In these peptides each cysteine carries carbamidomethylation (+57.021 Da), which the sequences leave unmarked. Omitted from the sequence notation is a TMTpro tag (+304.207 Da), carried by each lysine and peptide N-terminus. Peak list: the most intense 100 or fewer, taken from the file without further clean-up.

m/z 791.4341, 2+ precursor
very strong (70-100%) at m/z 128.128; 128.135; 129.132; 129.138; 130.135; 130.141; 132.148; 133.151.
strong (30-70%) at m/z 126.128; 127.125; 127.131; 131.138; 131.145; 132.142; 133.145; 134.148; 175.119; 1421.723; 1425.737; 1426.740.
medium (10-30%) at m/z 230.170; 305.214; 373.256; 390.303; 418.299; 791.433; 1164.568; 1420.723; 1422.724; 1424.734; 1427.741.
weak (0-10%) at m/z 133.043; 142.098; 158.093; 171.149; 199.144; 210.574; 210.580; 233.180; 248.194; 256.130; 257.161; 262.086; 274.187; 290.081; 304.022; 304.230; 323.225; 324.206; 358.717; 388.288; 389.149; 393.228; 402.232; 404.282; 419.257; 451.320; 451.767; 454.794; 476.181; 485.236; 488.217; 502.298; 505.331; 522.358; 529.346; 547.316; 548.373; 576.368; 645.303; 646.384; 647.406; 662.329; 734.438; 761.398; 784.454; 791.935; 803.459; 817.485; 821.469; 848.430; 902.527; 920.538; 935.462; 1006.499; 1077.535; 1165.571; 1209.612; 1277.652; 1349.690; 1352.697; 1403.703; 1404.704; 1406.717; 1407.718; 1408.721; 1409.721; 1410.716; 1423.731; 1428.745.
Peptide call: LSAASSVCEVVR
Match confidence: firm, 99%
Modified residues: only the fixed ones
Molecular formula: C60[13C]7H117N17[15N]2O22S
Calculated mass: 1580.8517 Da
Intensity explained: 79%
Cleavages seen: 11 of 11
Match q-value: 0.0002
Protein: Glucokinase regulatory protein (Gckr, Q07071)
Location: 591-602
Measured neutral mass: 1580.854 Da
Stretches of unproven order: none
Identified fragments: 175.119 y1, 274.187 y2, 373.256 y3, 502.298 y4, 662.329 y5, 761.398 y6, 848.430 y7, 935.462 y8, 1006.499 y9, 1077.535 y10, 1164.568 y11, 418.299 b1, 505.331 b2, 576.368 b3, 647.406 b4, 734.438 b5, 821.469 b6, 920.538 b7, 1209.612 b9, 158.093 y1-NH3, 257.161 y2-NH3, 645.303 y5-NH3, 803.459 b6-H2O, 902.527 b7-H2O, 390.303 a1, 548.373 a3, 791.433 p²⁺, 389.149 VCE internal, 476.181 SVCE internal, 488.217 VCEV internal, 133.043 immonium C(cam), 305.214 tag ion, 126.128 reporter ion, 127.125 reporter ion, 127.131 reporter ion, 128.128 reporter ion, 128.135 reporter ion, 129.132 reporter ion, 129.138 reporter ion, 130.135 reporter ion, 130.141 reporter ion, 131.138 reporter ion, 131.145 reporter ion, 132.142 reporter ion, 132.148 reporter ion, 133.145 reporter ion, 133.151 reporter ion, 134.148 reporter ion, 791.935 p²⁺ M+1, 1165.571 y11 M+1

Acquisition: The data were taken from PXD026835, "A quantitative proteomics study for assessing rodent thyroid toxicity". The sample is from Rattus norvegicus. Conditions of this sample: strain: Wistar (RjHan:WI), male; material: liver; fraction: 1. Cleaved with trypsin. The peptide ions were fragmented by HCD; the mass spectrometer was Q Exactive HF.